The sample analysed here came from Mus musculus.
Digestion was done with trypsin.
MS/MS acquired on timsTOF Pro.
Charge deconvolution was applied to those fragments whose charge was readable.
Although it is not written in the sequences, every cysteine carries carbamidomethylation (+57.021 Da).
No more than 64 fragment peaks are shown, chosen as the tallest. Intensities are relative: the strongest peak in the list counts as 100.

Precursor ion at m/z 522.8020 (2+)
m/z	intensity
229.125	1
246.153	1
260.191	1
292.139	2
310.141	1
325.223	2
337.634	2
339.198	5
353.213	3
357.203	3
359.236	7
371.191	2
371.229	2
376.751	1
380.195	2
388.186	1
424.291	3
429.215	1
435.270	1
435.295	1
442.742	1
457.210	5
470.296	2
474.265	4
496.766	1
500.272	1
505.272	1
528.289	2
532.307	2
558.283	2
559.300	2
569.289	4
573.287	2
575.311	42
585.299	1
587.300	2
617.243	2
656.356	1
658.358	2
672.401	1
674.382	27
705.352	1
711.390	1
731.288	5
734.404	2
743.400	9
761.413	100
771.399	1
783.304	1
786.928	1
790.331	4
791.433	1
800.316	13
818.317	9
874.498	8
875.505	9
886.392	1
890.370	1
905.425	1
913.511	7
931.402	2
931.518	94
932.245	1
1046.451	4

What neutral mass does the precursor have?
The m/z less the proton mass (1.00728), all multiplied by 2, is 1043.589 Da.

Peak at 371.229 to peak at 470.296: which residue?
Between the peaks lies a gap of 99.067, matching valine (V), for which the residue mass is 99.068.

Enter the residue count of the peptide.
Peptide length = 10 residues.

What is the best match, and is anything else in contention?
1. IGLSVTDLAR - 99%

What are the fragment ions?
229.125 y2-NH3
246.153 y2
353.213 b4-H2O
359.236 y3
371.229 b4
470.296 b5
474.265 y4
558.283 y5-NH3
575.311 y5
674.382 y6
743.400 y7-H2O
761.413 y7
874.498 y8
875.505 y8 13C
913.511 y9-H2O
931.518 y9

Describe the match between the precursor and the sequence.
Compared with the calculated m/z (522.8060), the error amounts to -7.7 ppm.

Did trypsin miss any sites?
No site was missed.

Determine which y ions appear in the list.
y2, y3, y4, y5, y6, y7, y8 and y9.

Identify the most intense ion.
The ion y7 gives the peak at m/z 761.413; it corresponds to the last 7 residues (SVTDLAR), charge 1+.